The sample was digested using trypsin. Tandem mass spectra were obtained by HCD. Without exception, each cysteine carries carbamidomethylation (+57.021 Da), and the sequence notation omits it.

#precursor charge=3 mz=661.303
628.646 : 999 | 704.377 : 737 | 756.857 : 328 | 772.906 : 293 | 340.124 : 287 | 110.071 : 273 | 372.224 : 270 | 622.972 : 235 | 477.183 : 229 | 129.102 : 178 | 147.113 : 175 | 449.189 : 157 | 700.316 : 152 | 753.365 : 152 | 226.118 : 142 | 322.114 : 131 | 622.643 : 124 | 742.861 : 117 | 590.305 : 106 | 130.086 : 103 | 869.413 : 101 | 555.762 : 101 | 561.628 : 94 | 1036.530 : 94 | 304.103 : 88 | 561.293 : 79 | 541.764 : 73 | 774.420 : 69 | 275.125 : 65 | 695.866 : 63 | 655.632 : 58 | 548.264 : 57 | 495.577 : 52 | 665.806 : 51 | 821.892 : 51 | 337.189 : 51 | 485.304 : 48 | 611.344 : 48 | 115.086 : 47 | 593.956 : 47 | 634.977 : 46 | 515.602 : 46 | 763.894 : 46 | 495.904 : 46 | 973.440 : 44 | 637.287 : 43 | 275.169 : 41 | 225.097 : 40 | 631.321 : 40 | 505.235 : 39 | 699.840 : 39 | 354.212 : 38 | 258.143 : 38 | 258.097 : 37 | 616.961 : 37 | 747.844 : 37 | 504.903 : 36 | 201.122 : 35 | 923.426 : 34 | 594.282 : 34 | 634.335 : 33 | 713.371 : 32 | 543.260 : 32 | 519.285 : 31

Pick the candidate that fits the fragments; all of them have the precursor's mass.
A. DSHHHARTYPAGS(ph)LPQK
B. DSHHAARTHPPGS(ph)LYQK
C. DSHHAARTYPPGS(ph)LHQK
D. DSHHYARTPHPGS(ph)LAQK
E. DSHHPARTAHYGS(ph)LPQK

DSHHPARTAHYGS(ph)LPQK, option E. Totals of matched b and y ions: 10 for A, 7 for B, 6 for C, 6 for D and 12 for E.

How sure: near certain, 99%
Ion assignments: 628.65 p-H3PO4+++, 704.38 y13-H3PO4++, 756.86 b14-H3PO4++, 772.91 y14-H3PO4++, 340.12 b3, 110.07 imm(H), 372.22 y3, 477.18 b4, 129.10 y1-H2O, 147.11 y1, 449.19 a4, 700.32 b13-H3PO4++, 753.37 y13++, 226.12 int. PQ, 322.11 b3-H2O, 130.09 y1-NH3, 869.41 b16-H3PO4++, 555.76 b10++, 774.42 y7-H3PO4, 275.13 int. HH, 655.63 p-NH3+++, 548.26 y14+++, 665.81 b12++, 821.89 y14++, 485.30 y4, 611.34 y6-H3PO4, 637.29 b11++, 275.17 y2, 225.10 int. SH, 505.24 y8++, 354.21 y3-H2O, 258.14 y2-NH3